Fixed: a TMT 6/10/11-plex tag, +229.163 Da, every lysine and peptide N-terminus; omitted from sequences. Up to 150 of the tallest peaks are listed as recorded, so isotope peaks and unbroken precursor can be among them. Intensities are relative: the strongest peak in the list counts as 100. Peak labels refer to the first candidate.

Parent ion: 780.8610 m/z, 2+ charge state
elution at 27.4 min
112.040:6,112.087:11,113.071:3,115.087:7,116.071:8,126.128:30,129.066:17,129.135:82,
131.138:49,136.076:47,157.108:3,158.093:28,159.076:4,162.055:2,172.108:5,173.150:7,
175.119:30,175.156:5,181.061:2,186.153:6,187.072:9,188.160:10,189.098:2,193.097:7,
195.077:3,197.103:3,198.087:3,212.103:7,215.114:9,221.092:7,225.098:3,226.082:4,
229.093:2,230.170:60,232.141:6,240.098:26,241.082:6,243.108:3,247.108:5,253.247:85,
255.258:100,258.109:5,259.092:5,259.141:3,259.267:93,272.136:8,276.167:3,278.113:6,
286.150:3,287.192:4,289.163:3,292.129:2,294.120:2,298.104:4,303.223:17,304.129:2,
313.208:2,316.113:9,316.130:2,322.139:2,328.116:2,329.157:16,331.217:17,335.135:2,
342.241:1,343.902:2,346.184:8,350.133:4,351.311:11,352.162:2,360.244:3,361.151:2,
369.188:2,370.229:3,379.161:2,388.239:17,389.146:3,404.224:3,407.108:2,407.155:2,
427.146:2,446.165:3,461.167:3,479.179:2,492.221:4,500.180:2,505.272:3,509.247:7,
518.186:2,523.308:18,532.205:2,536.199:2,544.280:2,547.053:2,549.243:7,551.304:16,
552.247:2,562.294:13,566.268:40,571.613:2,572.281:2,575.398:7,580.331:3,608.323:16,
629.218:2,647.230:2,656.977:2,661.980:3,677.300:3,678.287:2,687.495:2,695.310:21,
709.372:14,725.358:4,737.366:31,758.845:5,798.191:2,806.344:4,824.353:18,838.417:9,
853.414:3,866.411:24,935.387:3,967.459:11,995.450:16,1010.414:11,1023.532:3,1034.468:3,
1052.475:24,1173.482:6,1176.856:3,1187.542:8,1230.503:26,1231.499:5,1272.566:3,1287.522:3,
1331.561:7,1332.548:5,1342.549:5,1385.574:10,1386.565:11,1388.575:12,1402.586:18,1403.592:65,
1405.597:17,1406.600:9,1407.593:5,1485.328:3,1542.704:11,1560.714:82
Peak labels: y1+ at 175.119; y2+ at 232.141; y3+ at 289.163; y4+ at 346.184; y5+ at 509.247; y6+ at 566.268; y7+ at 695.310; y8+ at 824.353; y10+ at 1010.414; y11+ at 1173.482; y12+ at 1230.503; b1+ at 331.217; b2+ at 388.239; b3+ at 551.304; b4+ at 608.323; b5+ at 737.366; b6+ at 866.411; b7+ at 995.450; b8+ at 1052.475; b10+ at 1272.566; y1-H2O+ at 157.108; y1-NH3+ at 158.093; y2-NH3+ at 215.114; y3-NH3+ at 272.136; y4-NH3+ at 329.157; y5-NH3+ at 492.221; y6-NH3+ at 549.243; y7-H2O+ at 677.300; y7-NH3+ at 678.287; y8-H2O+ at 806.344; y9-H2O+ at 935.387; b2-H2O+ at 370.229; b8-H2O+ at 1034.468; a1+ at 303.223; a2+ at 360.244; a3+ at 523.308; a4+ at 580.331; a5+ at 709.372; a6+ at 838.417; a7+ at 967.459; parent+ at 1560.714; internal GYG at 278.113; internal GEE-H2O at 298.104; internal GEE at 316.113; internal GYGG at 335.135; internal YGE at 350.133; internal GYGE at 407.155; internal YGEE at 479.179; imm R-NH3 at 112.087; imm Y at 136.076; whole tag at 230.170; reporter at 126.128; reporter at 129.135; reporter at 131.138; y12+ iso1 at 1231.499
Suggested sequence: TGYGEEEGYGGGR (secure, 99%)
Modified residues: only the fixed ones | Elemental formula: C63[13C]4H98N17[15N]O25 | Calculated monoisotopic mass: 1559.7055 Da | Precursor mass error: +1.2 ppm | Cleavages seen: 12 of 12 | Species: Pisum sativum | Precursor neutral mass: 1559.707 Da | Order not fixed by the main ion series: none

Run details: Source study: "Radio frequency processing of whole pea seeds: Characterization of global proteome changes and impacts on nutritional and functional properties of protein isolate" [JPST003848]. Derived from Lathyrus oleraceus subsp. oleraceus. Sample conditions: material: seed protein isolate. Peptides were generated by digestion with trypsin. Data were collected on Q Exactive.